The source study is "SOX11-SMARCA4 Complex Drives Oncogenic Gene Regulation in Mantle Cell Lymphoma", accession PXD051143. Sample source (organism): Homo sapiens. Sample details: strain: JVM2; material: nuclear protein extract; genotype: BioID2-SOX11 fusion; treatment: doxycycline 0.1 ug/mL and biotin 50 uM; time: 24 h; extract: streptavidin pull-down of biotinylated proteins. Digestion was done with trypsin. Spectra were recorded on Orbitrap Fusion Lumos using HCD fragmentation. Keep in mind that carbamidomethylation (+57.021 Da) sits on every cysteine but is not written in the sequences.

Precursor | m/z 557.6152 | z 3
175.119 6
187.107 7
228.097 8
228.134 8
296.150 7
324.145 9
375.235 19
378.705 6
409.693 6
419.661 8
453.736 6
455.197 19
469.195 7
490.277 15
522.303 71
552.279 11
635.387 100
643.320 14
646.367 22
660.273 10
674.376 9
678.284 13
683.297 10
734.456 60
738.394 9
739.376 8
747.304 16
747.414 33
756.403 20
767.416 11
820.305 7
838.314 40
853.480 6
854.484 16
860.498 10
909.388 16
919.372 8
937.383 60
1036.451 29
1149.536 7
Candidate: ENRYDCVVLFLSR [99%]
Modifications: only the fixed ones
Formula: C73H115N21O22S
Monoisotopic mass: 1669.8246 Da
Precursor error: -0.5 ppm
Bonds covered: 7 of 12
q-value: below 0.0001
Protein: Histone-lysine N-methyltransferase EHMT1 (EHMT1, Q9H9B1)
Position in protein: 949-961
Measured neutral mass: 1669.824 Da
Order not shown by the fragments: E1-D5, L11-S12
Assignments:
y1 175.119
y3 375.235
b6^2 419.661
b7^2 469.195
y4 522.303
y5 635.387
b5-18 660.273
b5 678.284
y6 734.456
b6-18 820.305
b6 838.314
a7 909.388
b7-18 919.372
b7 937.383
b8 1036.451
b9 1149.536